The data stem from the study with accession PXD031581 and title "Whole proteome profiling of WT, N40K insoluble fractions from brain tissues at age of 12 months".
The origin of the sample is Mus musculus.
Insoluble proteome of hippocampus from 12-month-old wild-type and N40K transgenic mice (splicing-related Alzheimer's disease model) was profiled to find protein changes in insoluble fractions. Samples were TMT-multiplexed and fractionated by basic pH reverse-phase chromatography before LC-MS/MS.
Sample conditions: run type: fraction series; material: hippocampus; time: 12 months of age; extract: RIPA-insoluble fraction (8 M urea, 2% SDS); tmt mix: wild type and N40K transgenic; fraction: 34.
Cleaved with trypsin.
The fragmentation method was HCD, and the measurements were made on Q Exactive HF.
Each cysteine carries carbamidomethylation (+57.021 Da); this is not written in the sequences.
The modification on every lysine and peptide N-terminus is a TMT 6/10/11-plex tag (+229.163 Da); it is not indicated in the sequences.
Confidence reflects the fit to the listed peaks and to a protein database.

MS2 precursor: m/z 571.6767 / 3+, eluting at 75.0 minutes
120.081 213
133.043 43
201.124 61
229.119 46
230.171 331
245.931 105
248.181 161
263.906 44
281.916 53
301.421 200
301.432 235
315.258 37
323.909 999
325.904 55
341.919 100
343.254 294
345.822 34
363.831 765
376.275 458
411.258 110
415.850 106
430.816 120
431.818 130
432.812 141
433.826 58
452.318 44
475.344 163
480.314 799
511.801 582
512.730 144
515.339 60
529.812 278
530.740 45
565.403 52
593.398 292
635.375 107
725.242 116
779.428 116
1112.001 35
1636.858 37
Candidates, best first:
1) LHLIDLGSCVK, 0.99
Intensity explained: 37% | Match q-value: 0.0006 | Protein: Kinesin-like protein KIF26B (Kif26b, Q7TNC6) | Protein positions: 707-717 | Species: Mus musculus | Neutral mass: 1712.008 Da
Annotated peaks:
120.081 213 unknown
133.043 43 imm(C(cam))
201.124 61 unknown
229.119 46 unknown
230.171 331 cleaved tag
245.931 105 unknown
248.181 161 unknown
263.906 44 unknown
281.916 53 unknown
301.421 200 unknown
301.432 235 unknown
315.258 37 a1
323.909 999 unknown
325.904 55 unknown
341.919 100 unknown
343.254 294 b1
345.822 34 unknown
363.831 765 unknown
376.275 458 y1
411.258 110 b5++
415.850 106 unknown
430.816 120 unknown
431.818 130 unknown
432.812 141 unknown
433.826 58 unknown
452.318 44 a2
475.344 163 y2
480.314 799 b2
511.801 582 unknown
512.730 144 unknown
515.339 60 unknown
529.812 278 unknown
530.740 45 unknown
565.403 52 a3
593.398 292 b3
635.375 107 y3
725.242 116 unknown
779.428 116 y5
1112.001 35 unknown
1636.858 37 unknown